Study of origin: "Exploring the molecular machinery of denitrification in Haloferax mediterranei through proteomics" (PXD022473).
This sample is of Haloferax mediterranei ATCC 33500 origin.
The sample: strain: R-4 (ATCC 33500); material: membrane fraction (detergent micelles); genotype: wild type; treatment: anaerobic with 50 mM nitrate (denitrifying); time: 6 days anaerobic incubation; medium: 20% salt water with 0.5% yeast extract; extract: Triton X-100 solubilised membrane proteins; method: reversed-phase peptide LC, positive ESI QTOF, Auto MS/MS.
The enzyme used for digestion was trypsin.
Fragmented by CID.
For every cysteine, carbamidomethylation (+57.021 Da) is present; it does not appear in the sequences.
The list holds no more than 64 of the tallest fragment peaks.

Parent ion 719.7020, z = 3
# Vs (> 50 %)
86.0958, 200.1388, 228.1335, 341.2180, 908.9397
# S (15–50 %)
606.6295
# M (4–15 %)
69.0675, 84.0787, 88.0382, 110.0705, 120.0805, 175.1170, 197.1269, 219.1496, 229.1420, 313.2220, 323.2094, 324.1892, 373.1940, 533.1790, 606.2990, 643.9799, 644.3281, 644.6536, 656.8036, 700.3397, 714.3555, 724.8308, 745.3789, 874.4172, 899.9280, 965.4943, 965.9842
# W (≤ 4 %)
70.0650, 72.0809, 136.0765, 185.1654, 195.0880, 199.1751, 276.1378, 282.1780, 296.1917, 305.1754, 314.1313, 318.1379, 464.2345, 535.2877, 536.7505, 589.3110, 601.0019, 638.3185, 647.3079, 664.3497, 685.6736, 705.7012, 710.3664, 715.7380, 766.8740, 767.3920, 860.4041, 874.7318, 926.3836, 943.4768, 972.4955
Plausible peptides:
1. NLIPTGLHGHGWEPDASVTR (confidence 90%)
Modified residues: none; Chemical formula: C95H145N29O29; Theoretical neutral mass: 2156.0763 Da; Precursor error: +3.6 ppm; Share of listed intensity explained: 70%; Bond coverage: 7 of 19
Ion assignments: 175.1170 [y1] | 745.3789 [y7] | 373.1940 [y7^2] | 874.4172 [y8] | 724.8308 [y13^2] | 860.4041 [y16^2] | 908.9397 [y17^2] | 965.4943 [y18^2] | 228.1335 [b2] | 341.2180 [b3] | 647.3079 [y12-H2O^2] | 899.9280 [y17-H2O^2] | 323.2094 [b3-H2O] | 324.1892 [b3-NH3] | 200.1388 [a2] | 313.2220 [a3] | 195.0880 [internal HG] | 70.0650 [imm. P] | 72.0809 [imm. V] | 86.0958 [imm. L/I] | 88.0382 [imm. D] | 110.0705 [imm. H]